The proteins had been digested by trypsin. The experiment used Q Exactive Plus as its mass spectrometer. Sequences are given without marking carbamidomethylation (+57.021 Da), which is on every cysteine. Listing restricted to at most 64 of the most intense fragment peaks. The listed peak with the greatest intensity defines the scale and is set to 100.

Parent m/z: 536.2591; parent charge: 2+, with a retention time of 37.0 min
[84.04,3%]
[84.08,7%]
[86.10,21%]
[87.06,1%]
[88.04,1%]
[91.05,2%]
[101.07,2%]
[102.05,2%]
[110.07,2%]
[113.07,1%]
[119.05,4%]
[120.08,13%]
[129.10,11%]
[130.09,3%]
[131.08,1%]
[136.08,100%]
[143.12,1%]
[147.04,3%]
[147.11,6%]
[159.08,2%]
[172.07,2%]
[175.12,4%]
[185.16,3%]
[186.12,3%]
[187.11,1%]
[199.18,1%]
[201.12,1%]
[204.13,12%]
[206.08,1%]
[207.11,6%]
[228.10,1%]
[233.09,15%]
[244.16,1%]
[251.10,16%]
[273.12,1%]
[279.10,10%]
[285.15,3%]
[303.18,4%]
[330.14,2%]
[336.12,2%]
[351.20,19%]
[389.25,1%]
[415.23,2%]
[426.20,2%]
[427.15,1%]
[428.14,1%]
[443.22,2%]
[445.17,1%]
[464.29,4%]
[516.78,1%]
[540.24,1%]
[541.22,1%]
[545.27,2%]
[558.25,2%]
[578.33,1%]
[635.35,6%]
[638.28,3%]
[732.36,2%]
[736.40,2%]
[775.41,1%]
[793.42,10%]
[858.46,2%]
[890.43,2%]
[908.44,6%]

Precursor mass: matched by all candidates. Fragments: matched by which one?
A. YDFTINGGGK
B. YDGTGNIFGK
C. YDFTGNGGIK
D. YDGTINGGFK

Chosen: B (YDGTGNIFGK). Tally of matched b and y ions: 5 for A, 11 for B, 4 for C and 8 for D.

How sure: 0.99
Fragment assignments: y1 +K at 147.11; y2 +G at 204.13; y3 +F at 351.20; y4 +I at 464.29; y5 +N at 578.33; y6 +G at 635.35; y7 +T at 736.40; y8 +G at 793.42; y9 +D at 908.44; b2 +YD at 279.10; b3 +G at 336.12; y1-H2O at 129.10; y1-NH3 at 130.09; y2-H2O at 186.12; y2-NH3 at 187.11; y8-H2O at 775.41; y9-H2O at 890.43; a2 at 251.10; int. GT-CO at 131.08; int. GT at 159.08; int. GN at 172.07; int. TGN at 273.12; int. GNI at 285.15; int. GTGN at 330.14; imm. K-NH3 at 84.08; imm. L/I at 86.10; imm. N at 87.06; imm. D at 88.04; imm. F at 120.08; imm. Y at 136.08